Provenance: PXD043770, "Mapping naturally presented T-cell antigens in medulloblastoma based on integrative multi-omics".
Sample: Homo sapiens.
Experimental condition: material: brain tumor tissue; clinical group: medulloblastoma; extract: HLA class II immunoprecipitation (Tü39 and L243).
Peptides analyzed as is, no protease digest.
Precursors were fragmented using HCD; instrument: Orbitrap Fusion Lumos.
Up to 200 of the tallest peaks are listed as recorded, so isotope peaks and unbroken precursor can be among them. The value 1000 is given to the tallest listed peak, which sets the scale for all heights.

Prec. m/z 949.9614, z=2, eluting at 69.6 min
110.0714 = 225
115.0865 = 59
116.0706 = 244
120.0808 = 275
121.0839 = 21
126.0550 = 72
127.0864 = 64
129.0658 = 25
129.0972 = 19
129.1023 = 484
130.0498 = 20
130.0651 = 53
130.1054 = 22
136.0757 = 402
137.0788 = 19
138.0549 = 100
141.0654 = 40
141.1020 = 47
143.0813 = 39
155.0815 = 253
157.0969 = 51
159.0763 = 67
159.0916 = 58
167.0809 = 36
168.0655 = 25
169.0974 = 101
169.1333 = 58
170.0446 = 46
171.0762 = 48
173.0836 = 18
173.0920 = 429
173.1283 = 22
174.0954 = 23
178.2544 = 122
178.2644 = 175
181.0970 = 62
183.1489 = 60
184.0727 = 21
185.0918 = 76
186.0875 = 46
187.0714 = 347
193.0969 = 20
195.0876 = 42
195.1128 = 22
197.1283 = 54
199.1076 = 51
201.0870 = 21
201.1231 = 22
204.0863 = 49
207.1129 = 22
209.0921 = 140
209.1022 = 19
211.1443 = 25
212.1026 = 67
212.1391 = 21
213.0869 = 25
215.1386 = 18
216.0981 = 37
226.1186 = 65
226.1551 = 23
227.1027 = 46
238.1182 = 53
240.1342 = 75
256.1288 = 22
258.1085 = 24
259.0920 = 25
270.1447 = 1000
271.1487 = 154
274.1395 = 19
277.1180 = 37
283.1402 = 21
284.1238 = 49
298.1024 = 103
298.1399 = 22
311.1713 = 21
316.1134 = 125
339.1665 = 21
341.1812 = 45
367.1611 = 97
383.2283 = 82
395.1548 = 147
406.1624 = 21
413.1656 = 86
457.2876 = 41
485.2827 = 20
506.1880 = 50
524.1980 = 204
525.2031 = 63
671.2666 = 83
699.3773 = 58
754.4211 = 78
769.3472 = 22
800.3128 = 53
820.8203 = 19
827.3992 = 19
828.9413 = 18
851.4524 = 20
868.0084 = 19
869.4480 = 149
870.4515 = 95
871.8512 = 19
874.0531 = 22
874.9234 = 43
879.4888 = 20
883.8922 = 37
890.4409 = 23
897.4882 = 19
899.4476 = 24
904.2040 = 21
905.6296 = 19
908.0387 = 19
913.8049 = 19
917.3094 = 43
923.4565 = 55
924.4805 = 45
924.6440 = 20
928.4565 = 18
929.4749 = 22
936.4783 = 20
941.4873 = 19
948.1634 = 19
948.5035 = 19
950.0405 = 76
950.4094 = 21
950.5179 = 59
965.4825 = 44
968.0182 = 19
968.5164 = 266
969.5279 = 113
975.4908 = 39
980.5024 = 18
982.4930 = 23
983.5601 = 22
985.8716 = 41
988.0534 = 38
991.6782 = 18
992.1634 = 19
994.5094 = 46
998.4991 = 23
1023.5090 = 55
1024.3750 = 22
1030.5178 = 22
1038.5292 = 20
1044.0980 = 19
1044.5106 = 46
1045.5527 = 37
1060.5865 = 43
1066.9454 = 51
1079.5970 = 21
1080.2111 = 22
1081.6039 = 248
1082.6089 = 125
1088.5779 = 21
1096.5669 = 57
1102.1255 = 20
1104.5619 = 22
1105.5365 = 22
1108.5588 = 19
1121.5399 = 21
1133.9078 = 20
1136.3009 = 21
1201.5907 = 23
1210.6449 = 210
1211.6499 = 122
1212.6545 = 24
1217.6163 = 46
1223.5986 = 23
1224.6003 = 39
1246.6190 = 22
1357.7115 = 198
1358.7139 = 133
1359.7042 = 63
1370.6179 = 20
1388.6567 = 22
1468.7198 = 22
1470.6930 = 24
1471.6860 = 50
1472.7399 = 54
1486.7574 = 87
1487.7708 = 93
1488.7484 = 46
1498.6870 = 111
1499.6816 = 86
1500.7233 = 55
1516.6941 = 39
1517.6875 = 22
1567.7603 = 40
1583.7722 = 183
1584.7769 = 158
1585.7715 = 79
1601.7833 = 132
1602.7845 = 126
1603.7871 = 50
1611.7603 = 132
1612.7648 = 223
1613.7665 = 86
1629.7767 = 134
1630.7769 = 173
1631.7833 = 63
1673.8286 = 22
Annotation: 116.0706 y1+ | 173.0920 y2+ | 270.1447 y3+ | 383.2283 y4+ | 754.4211 y7+ | 869.4480 y8+ | 968.5164 y9+ | 1081.6039 y10+ | 1210.6449 y11+ | 1357.7115 y12+ | 1486.7574 y13+ | 227.1027 b2+ | 284.1238 b3+ | 413.1656 b4+ | 1516.6941 b13+ | 1629.7767 b14+ | 155.0815 y2-H2O+ | 209.0921 b2-H2O+ | 395.1548 b4-H2O+ | 524.1980 b5-H2O+ | 671.2666 b6-H2O+ | 800.3128 b7-H2O+ | 1370.6179 b12-H2O+ | 1498.6870 b13-H2O+ | 1611.7603 b14-H2O+ | 199.1076 a2+ | 256.1288 a3+ | 1601.7833 a14+ | 159.0763 internal GE-CO | 183.1489 internal LP-CO | 187.0714 internal GE | 211.1443 internal LP | 216.0981 internal SQ | 259.0920 internal EE | 277.1180 internal EF | 298.1024 internal GEE-H2O | 316.1134 internal GEE | 406.1624 internal EEF | 485.2827 internal RSQL | 120.0808 immonium F | 121.0839 immonium F isotope | 174.0954 y2+ isotope | 271.1487 y3+ isotope | 525.2031 b5-H2O+ isotope | 870.4515 y8+ isotope | 969.5279 y9+ isotope | 1082.6089 y10+ isotope | 1211.6499 y11+ isotope | 1212.6545 y11+ 2nd isotope | 1358.7139 y12+ isotope | 1487.7708 y13+ isotope | 1499.6816 b13-H2O+ isotope | 1517.6875 b13+ isotope | 1602.7845 a14+ isotope | 1603.7871 a14+ 2nd isotope | 1612.7648 b14-H2O+ isotope | 1613.7665 b14-H2O+ 2nd isotope | 1630.7769 b14+ isotope | 1631.7833 b14+ 2nd isotope
Best candidate: EPGEEFEIVDRSQLPGP (0.99)
PTMs: none
Calculated mass: 1897.9058 Da
Intensity explained: 54%
Protein match: RUN and FYVE domain-containing protein 1 (RUFY1, Q96T51)
Protein's organism: Homo sapiens
Observed mass: 1897.908 Da